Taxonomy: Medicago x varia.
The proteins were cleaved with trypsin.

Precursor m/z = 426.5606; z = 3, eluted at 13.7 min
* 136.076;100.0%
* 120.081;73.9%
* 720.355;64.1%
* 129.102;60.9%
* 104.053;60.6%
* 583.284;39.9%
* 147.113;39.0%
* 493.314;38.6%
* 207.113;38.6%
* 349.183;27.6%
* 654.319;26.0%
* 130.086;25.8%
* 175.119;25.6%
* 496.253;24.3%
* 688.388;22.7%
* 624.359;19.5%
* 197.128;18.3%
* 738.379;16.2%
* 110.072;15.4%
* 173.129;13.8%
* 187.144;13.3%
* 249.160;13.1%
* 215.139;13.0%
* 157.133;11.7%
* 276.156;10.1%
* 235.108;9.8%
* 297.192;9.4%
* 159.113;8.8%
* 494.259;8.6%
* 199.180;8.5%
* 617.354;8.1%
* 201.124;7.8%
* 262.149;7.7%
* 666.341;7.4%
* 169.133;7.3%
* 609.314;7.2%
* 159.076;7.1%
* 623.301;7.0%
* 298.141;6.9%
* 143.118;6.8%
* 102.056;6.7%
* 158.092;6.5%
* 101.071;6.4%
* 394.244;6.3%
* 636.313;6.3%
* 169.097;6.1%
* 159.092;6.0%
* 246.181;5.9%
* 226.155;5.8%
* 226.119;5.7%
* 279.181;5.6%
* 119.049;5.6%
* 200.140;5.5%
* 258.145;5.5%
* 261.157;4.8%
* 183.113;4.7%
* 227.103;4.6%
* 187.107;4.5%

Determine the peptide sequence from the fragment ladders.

The neutral mass calculated from the precursor m/z 426.5606 and charge 3+ is 1276.660 Da.

y series | from C-terminus | start H2O + H+ (19.018):
y1 175.119: +156.101 = R
y2 262.149: +87.030 = S
y3 349.183: +87.034 = S
y4 496.253: +147.070 = F
y5 583.284: +87.031 = S
y6 654.319: +71.035 = A
Last y ion to MH+: 623.35 = unidentified residues

b ions in order from the N-terminus, measured from a proton (1.007):
b2 226.155: +225.148 = a gap that fits K + P (order open)
b3 297.192: +71.037 = A
b4 394.244: +97.052 = P
b5 493.314: +99.070 = V
b6 624.359: +131.045 = M

So far the sequence reads {225.148}APVMASFSSR, with masses in place of the unread parts.

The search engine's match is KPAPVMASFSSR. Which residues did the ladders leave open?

KP accounts for the 225.148 gap (calc. 225.148).
Its calculated mass is 1276.660 Da, and the precursor gives 1276.660.

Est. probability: 0.99
Annotation:
m/z 104.053: immonium M
m/z 120.081: immonium F
m/z 158.092: y1-17
m/z 175.119: y1
m/z 226.155: b2
m/z 262.149: y2
m/z 279.181: b3-18
m/z 297.192: b3
m/z 349.183: y3
m/z 394.244: b4
m/z 493.314: b5
m/z 496.253: y4
m/z 583.284: y5
m/z 624.359: b6
m/z 636.313: y6-18
m/z 654.319: y6